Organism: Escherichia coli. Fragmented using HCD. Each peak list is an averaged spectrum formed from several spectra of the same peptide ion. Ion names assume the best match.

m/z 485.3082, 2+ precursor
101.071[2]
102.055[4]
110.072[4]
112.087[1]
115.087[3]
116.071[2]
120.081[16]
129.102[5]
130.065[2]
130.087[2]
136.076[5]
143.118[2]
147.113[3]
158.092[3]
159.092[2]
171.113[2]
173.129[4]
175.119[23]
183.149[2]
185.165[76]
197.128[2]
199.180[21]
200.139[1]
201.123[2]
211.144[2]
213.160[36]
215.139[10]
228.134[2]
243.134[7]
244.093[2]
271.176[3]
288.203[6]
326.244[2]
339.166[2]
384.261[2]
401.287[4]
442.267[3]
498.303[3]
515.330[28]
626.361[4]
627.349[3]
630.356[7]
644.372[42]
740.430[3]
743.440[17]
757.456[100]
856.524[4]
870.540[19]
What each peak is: [(102.055, "imm. E"), (112.087, "imm. R-NH3"), (158.092, "y1-NH3"), (175.119, "y1"), (185.165, "a2"), (200.139, "internal NL-CO"), (213.160, "b2"), (215.139, "internal LE-CO"), (228.134, "internal NL"), (243.134, "internal LE"), (244.093, "internal EN"), (271.176, "y2-NH3"), (288.203, "y2"), (326.244, "b3"), (384.261, "y3-NH3"), (401.287, "y3"), (498.303, "y4-NH3"), (515.330, "y4"), (626.361, "y5-H2O"), (627.349, "y5-NH3"), (644.372, "y5"), (740.430, "y6-NH3"), (757.456, "y6"), (870.540, "y7")]
Possible peptides:
- VLLENLLR: 80%
- VILENLLR: 20%